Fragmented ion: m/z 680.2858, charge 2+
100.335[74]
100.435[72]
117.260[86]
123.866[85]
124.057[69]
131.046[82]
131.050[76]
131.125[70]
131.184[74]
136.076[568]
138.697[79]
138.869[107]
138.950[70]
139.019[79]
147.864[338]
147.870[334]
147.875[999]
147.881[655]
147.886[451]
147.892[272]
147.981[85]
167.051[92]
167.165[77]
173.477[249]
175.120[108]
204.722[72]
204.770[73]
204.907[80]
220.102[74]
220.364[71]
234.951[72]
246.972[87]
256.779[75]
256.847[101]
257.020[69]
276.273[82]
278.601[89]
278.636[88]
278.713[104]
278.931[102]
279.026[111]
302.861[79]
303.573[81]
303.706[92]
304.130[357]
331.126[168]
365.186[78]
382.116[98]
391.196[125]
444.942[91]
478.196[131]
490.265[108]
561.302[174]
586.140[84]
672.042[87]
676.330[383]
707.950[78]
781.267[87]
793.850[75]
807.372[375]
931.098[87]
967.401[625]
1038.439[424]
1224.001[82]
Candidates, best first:
- GTYAC[+57.0215]MDAVSER - 99%
Modifications: carbamidomethylation on C5
Elemental formula: C54H86N16O21S2
Monoisotopic mass: 1358.5595 Da
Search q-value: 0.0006
Precursor neutral mass: 1358.557 Da
Peaks accounted for: 967.401: y8, 136.076: imm(Y), 1038.439: y9, 676.330: y6, 807.372: y7, 304.130: b3-H2O, 561.302: y5, 391.196: y3, 175.120: y1, 490.265: y4, 781.267: b7-H2O

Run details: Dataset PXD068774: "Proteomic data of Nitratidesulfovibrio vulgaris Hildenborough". In terms of species, the sample is from Nitratidesulfovibrio vulgaris str. Hildenborough. Sample conditions: strain: Hildenborough DSM 644; material: whole cell pellet; treatment: no sulfamethoxazole; dose: 0 µM; medium: hydrogen, acetate, sulfate; time: day 31, late stationary phase; extract: tryptic digest of crude extract. Protease used: trypsin. Precursors were fragmented using HCD; instrument: Orbitrap Fusion.